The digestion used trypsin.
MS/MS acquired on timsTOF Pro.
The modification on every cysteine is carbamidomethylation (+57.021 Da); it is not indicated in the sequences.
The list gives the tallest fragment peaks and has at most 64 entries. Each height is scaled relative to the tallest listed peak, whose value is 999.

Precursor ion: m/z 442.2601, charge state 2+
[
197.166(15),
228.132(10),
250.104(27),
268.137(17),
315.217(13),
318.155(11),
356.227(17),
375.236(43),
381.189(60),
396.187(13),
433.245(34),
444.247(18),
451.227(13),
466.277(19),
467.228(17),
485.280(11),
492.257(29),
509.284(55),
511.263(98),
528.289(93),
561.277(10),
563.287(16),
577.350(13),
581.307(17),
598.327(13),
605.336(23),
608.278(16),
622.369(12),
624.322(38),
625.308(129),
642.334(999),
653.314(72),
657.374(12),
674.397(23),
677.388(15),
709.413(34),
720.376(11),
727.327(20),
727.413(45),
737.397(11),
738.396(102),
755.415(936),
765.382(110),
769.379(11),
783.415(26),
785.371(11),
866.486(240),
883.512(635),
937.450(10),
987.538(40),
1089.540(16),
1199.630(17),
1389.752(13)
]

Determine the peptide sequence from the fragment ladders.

Precursor: m/z 442.2601; charge: 2+; neutral mass: 882.506 Da.

y series | from C-terminus | start H2O + H+ (19.018):
y(n) 375.236: +356.218 = a gap, not read here
y(n) 528.289: +153.053 = H(+15.99)
y(n) 642.334: +114.045 = N
y(n) 755.415: +113.081 = L/I
Final y -> MH+: 128.10 = K

For the b series, read from the N-terminus and start from a proton (1.007):
b(n) 356.227: +355.220 = a gap, not read here
b(n) 509.284: +153.057 = H(+15.99)
b(n) 622.369: +113.085 = L/I
Difference between MH+ less water and the last b ion: 243.13 = a mass that would fit D + K, or R + S

From these steps alone: KLNH[Oxidation]L(243.13 Da). Mass does not tell L from I, so L stands for either.

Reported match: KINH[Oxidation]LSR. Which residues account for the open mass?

SR accounts for the 243.13 gap (calc. 243.133).
Whole peptide: calculated 882.504 Da, measured 882.506.

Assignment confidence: 90%
Peak annotations:
  375.236 y3
  528.289 y4
  642.334 y5
  755.415 y6
  356.227 b3
  509.284 b4
  622.369 b5
  511.263 y4-NH3
  624.322 y5-H2O
  625.308 y5-NH3
  738.396 y6-NH3
  492.257 b4-NH3
  605.336 b5-NH3
  883.512 parent
  381.189 int(INH[Oxidation])